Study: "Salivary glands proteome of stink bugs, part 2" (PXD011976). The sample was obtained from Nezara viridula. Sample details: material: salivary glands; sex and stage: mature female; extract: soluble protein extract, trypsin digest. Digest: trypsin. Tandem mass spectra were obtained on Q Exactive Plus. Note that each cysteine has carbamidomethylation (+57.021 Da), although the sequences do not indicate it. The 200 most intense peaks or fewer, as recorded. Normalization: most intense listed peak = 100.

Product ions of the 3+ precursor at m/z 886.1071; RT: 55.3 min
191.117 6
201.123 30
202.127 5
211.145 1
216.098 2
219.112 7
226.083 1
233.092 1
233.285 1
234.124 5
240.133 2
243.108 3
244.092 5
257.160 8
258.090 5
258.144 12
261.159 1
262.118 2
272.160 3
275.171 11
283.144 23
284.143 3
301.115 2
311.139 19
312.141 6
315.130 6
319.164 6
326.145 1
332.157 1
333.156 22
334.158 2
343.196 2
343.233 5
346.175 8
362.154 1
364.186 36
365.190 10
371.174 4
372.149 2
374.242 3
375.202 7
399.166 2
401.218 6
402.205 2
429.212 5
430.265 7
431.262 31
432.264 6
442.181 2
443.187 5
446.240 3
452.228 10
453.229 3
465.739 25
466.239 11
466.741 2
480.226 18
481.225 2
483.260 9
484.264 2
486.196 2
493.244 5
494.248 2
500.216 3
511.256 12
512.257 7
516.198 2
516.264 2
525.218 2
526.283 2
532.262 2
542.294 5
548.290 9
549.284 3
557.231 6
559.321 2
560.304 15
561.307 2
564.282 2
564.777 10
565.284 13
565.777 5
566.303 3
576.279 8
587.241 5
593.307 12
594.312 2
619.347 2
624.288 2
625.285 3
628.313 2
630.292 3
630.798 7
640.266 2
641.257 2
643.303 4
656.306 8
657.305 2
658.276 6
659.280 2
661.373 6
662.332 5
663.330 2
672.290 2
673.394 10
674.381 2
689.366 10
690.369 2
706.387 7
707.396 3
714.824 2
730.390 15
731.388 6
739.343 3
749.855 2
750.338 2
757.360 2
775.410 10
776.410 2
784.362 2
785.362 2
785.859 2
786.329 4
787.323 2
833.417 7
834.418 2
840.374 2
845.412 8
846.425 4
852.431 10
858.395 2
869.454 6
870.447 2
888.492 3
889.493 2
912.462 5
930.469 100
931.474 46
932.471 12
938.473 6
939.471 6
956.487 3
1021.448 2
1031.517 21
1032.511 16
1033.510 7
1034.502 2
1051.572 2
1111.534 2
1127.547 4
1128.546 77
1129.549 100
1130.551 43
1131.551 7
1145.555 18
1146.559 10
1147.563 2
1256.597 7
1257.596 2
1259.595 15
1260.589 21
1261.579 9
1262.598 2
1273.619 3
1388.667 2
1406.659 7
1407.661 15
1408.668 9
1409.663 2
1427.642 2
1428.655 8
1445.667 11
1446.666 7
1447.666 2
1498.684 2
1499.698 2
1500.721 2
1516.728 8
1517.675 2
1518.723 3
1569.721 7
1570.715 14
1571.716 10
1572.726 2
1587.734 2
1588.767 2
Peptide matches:
* FANFILYSIAAGDQNTPCLEGVQK (prob. 0.99)
Modified residues: only the fixed ones
Error: -0.3 ppm
Cleavages seen: 19 of 23
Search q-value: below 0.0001
Taxon: Nezara viridula
Neutral mass: 2655.299 Da
Ions assigned:
* 191.117 = a2
* 201.123 = internal SI
* 202.127 = internal SI iso1
* 216.098 = internal NT
* 219.112 = b2
* 234.124 = internal NF-CO
* 243.108 = internal QN
* 244.092 = internal DQ
* 257.160 = y2-H2O
* 258.090 = internal PC
* 258.144 = y2-NH3
* 261.159 = internal FI
* 262.118 = internal NF
* 272.160 = internal SIA
* 275.171 = y2
* 301.115 = internal GDQ
* 315.130 = internal AAGD
* 333.156 = b3
* 334.158 = b3 iso1
* 343.196 = internal SIAA
* 346.175 = internal LYS-H2O
* 364.186 = internal LYS
* 365.190 = internal LYS iso1
* 371.174 = internal PCL
* 372.149 = internal AGDQ
* 374.242 = y3
* 375.202 = internal NFI
* 431.262 = y4
* 432.264 = y4 iso1
* 446.240 = internal ANFI
* 452.228 = a4
* 453.229 = a4 iso1
* 465.739 = y8++
* 466.239 = y8++ iso1
* 466.741 = y8++ iso2
* 480.226 = b4
* 481.225 = b4 iso1
* 500.216 = internal PCLE
* 516.264 = y9++
* 542.294 = y5-H2O
* 560.304 = y5
* 561.307 = y5 iso1
* 564.282 = y10-H2O++
* 564.777 = y10-NH3++
* 576.279 = b5-NH3
* 593.307 = b5
* 594.312 = b5 iso1
* 628.313 = y11-H2O++
* 656.306 = internal PCLEGV
* 657.305 = internal PCLEGV iso1
* 673.394 = y6
* 689.366 = b6-NH3
* 690.369 = b6-NH3 iso1
* 706.387 = b6
* 707.396 = b6 iso1
* 714.824 = y13-NH3++
* 749.855 = y14-H2O++
* 750.338 = y14-NH3++
* 785.362 = y15-H2O++
* 785.859 = y15-NH3++
* 833.417 = y7
* 834.418 = y7 iso1
* 852.431 = b7-NH3
* 869.454 = b7
* 912.462 = y8-H2O
* 930.469 = y8
* 931.474 = y8 iso1
* 932.471 = y8 iso2
* 938.473 = b8-H2O
* 939.471 = b8-H2O iso1
* 956.487 = b8
* 1031.517 = y9
* 1032.511 = y9 iso1
* 1033.510 = y9 iso2
* 1127.547 = y10-H2O
* 1145.555 = y10
* 1146.559 = y10 iso1
* 1147.563 = y10 iso2
* 1256.597 = y11-NH3
* 1257.596 = y11-NH3 iso1
* 1273.619 = y11
* 1445.667 = y13
* 1446.666 = y13 iso1
* 1447.666 = y13 iso2
* 1498.684 = y14-H2O
* 1499.698 = y14-H2O iso1
* 1569.721 = y15-H2O
* 1570.715 = y15-NH3
* 1571.716 = y15-NH3 iso1
* 1572.726 = y15-NH3 iso2
* 1587.734 = y15